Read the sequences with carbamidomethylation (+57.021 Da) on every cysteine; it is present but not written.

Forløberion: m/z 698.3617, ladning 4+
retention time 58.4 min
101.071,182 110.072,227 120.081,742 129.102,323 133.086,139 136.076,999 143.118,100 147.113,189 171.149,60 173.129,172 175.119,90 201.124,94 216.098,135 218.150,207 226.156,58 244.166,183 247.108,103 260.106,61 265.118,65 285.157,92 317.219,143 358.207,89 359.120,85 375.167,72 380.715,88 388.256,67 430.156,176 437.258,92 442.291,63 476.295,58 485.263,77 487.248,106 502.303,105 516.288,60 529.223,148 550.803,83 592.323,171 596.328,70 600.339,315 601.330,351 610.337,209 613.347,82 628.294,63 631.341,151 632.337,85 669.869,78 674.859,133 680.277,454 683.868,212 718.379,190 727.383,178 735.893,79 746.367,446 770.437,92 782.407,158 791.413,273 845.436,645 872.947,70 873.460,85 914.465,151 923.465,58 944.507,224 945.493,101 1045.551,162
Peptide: KPIHHFLGTSTFSQYTVVDENAVAK as its M+1 isotope
Est. probability: 90%
Elemental formula: C127H193N33O38 | Calculated monoisotopic mass: 2788.4184 Da | Protein: All-trans-retinol dehydrogenase [NAD(+)] ADH1B (ADH1B, P00325) | Species: Homo sapiens | Observed mass: 2789.418 Da (M+1 peak) | Order not fixed by the main ion series: K1-P2, I3-H4, H5-F6, G8-T9, S10-T11
Peak assignments: Imm-Q at 101.071, Imm-H at 110.072, Imm-F at 120.081, y1-H2O at 129.102, Imm-Y at 136.076, y1 at 147.113, y2-NH3 at 201.124, int. SQ at 216.098, y2 at 218.150, b2 at 226.156, int. YT-H2O at 247.108, int. YT at 265.118, int. NAV at 285.157, y3 at 317.219, int. DEN at 359.120, b6^2 at 380.715, y4 at 388.256, int. DENA at 430.156, b7^2 at 437.258, b4 at 476.295, b13^3 at 485.263, y5 at 502.303, b9^2 at 516.288, b10-H2O^2 at 550.803, b5-NH3 at 596.328, b11-H2O^2 at 601.330, b11^2 at 610.337, y6 at 631.341, b12-H2O^2 at 674.859, b12^2 at 683.868, b13-H2O^2 at 718.379, b13^2 at 727.383, y7 at 746.367, b14-H2O^2 at 782.407, b14^2 at 791.413, y8 at 845.436, b15^2 at 872.947, b16-H2O^2 at 914.465, b16^2 at 923.465, y9 at 944.507, y10 at 1045.551

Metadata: Species sampled: Homo sapiens. Experimental condition: material: liver tissue; method: LC-MS/MS, Q Exactive HF. MS2 fragmentation method: HCD.